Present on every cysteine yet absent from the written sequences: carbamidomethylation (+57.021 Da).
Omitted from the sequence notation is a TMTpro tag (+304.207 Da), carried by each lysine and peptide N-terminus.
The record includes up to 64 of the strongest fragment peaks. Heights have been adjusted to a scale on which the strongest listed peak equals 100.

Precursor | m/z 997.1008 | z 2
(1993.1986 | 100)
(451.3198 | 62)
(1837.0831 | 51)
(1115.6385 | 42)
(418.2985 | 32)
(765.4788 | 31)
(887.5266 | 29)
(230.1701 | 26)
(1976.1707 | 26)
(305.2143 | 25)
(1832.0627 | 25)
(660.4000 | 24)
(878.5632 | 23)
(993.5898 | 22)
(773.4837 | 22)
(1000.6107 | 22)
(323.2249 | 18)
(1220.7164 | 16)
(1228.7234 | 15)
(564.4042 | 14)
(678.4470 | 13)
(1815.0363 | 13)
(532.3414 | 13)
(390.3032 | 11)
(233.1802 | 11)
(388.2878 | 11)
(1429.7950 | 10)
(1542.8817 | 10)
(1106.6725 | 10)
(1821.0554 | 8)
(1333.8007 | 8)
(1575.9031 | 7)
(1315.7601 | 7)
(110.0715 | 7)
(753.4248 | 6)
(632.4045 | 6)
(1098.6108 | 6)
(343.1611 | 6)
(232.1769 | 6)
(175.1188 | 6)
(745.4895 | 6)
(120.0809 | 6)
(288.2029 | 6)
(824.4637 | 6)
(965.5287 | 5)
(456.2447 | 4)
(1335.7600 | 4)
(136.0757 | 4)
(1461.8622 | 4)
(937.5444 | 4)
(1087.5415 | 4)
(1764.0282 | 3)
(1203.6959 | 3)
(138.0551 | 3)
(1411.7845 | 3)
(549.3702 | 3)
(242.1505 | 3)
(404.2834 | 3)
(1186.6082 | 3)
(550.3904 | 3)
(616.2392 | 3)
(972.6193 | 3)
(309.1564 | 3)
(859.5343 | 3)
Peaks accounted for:
- y1 +K, 451.3198
- y2 +I, 564.4042
- y3 +N, 678.4470
- y4 +S, 765.4788
- y5 +I, 878.5632
- y6 +D, 993.5898
- y7 +I, 1106.6725
- y8 +N, 1220.7164
- y9 +L, 1333.8007
- y10 +Q, 1461.8622
- y11 +N, 1575.9031
- b1 +L, 418.2985
- b2 +N, 532.3414
- b3 +Q, 660.4000
- b4 +L, 773.4837
- b5 +N, 887.5266
- b6 +I, 1000.6107
- b7 +D, 1115.6385
- b8 +I, 1228.7234
- b9 +S, 1315.7601
- b10 +N, 1429.7950
- b11 +I, 1542.8817
- y8-NH3, 1203.6959
- b7-NH3, 1098.6108
- b10-H2O, 1411.7845
- a1, 390.3032
- a3, 632.4045
- a4, 745.4895
- a5, 859.5343
- a6, 972.6193
- parent, 1993.1986
- int QL, 242.1505
- int NID, 343.1611
- int LNID, 456.2447
- tag ion, 305.2143
What it could be:
#1 LNQLNIDISNIK - 99%
Elemental formula: C76[13C]14H155N19[15N]4O26 | Precursor mass error: +0.3 ppm | Explained intensity: 69% | Bonds covered: 11 of 11 | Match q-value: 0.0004 | From protein: glycerol kinase (GK, A0A9F5MTR4) | Position in protein: 73-84 | Species: Python bivittatus

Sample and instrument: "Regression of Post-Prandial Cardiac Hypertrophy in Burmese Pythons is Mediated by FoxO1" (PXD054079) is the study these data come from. Organism of origin: Python bivittatus. Recorded for this sample: material: heart ventricle tissue; mixed: pooled feeding timepoints (TMT multiplex). The peptides come from proteins digested with trypsin. Instrument for these spectra: Q Exactive HF-X. Processing: isotope clusters collapsed and converted to charge 1; other peaks left as measured.